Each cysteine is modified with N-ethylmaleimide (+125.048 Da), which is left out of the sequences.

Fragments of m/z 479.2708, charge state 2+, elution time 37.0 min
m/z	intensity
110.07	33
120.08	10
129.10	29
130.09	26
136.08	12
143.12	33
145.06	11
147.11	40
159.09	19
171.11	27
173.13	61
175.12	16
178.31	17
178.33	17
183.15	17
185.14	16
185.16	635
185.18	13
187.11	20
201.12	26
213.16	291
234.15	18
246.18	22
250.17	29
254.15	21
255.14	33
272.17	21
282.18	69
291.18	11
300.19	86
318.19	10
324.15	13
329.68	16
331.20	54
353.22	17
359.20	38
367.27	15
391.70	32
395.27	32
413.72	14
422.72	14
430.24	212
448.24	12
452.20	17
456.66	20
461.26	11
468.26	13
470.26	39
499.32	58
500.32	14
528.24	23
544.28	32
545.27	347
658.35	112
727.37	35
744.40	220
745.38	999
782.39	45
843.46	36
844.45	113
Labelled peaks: y1 +R = 175.12, y2 +P = 272.17, y3 +S = 359.20, y4 +A = 430.24, y5 +N[Deamidated] = 545.27, y6 +L = 658.35, y6++ = 329.68, y7 +S = 745.38, y8 +V = 844.45, y8++ = 422.72, b2 +IV = 213.16, b3 +S = 300.19, y2-NH3 = 255.14, y5-NH3 = 528.24, y7-H2O = 727.37, y8-H2O++ = 413.72, b3-H2O = 282.18, b4-H2O = 395.27, a2 = 185.16, prec-H2O++ = 470.26, int(SL-CO) = 173.13, int(VS) = 187.11, int(SL) = 201.12
ID: IVSLN[Deamidated]ASPR
Match probability: 0.99
Calculated monoisotopic mass: 956.5291 Da
Residues the ladder does not order: none

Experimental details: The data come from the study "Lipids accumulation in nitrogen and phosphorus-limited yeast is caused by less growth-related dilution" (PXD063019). Species in the dataset: Yarrowia lipolytica and Rhodotorula toruloides. Sample details: strain: IFO0880; material: cells; method: label-free data-dependent acquisition, Orbitrap Fusion Lumos. Proteolytic enzyme: trypsin. Note that fragmentation was by HCD.